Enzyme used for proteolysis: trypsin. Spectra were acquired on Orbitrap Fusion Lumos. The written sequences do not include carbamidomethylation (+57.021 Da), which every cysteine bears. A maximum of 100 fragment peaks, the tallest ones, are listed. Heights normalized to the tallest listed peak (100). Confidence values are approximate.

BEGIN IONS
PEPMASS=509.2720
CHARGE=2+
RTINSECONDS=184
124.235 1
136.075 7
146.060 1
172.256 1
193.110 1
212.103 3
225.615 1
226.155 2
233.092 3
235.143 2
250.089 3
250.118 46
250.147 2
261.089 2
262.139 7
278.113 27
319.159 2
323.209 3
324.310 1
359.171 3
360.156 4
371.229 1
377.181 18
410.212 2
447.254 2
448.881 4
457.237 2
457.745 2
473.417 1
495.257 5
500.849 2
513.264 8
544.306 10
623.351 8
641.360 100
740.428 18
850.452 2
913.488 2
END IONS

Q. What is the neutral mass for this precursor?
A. The value is 1016.529 Da, the product of (m/z − 1.00728) and 2.

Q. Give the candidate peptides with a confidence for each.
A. NYVPPKGDK (secure, 99%)

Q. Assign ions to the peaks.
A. 262.14 [y2] | 319.16 [y3] | 447.25 [y4] | 544.31 [y5] | 641.36 [y6] | 740.43 [y7] | 278.11 [b2] | 377.18 [b3] | 623.35 [y6-H2O] | 261.09 [b2-NH3] | 359.17 [b3-H2O] | 360.16 [b3-NH3] | 250.12 [a2] | 226.16 [internal PK] | 323.21 [internal PPK] | 495.26 [internal PPKGD] | 136.08 [imm. Y]

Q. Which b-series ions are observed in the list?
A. b2 and b3.

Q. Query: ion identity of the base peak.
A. m/z 641.360 is assigned as y6, that is, the last 6 residues (PPKGDK), charge 1+.

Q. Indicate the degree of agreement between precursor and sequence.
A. The calculated value is m/z 509.2718, and the resulting error is +0.3 ppm.